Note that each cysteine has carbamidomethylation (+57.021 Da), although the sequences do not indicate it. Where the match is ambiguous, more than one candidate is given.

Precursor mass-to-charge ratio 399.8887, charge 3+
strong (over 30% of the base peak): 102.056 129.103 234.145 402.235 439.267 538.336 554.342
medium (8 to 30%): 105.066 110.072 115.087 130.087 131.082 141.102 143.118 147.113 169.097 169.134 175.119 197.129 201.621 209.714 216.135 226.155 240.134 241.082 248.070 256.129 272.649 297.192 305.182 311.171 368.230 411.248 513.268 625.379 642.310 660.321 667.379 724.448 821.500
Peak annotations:
- 147.113: y1
- 234.145: y2
- 305.182: y3
- 402.235: y4
- 201.621: y4(2+)
- 660.321: y6
- 226.155: b2
- 297.192: b3
- 368.230: b4
- 439.267: b5
- 538.336: b6
- 667.379: b7
- 129.103: y1-H2O
- 130.087: y1-NH3
- 216.135: y2-H2O
- 513.268: y5-H2O
- 642.310: y6-H2O
- 105.066: b2-NH3(2+)
- 141.102: internal-PA-CO
- 169.097: internal-PA
- 240.134: internal-PAA
- 256.129: internal-PAS
- 311.171: internal-PAAA
- 102.056: Imm-E
Proposed peptides:
* KPAAAVEEPASK | 0.99
Mods: none
Monoisotopic mass: 1196.6401 Da
Precursor error: +3.5 ppm
Protein's organism: Macrostomum lignano
Neutral mass: 1196.644 Da
Stretches of unproven order: K1-P2

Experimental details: Sample: Macrostomum lignano. Enzyme used for proteolysis: trypsin. Fragmentation: HCD; instrument: Q Exactive.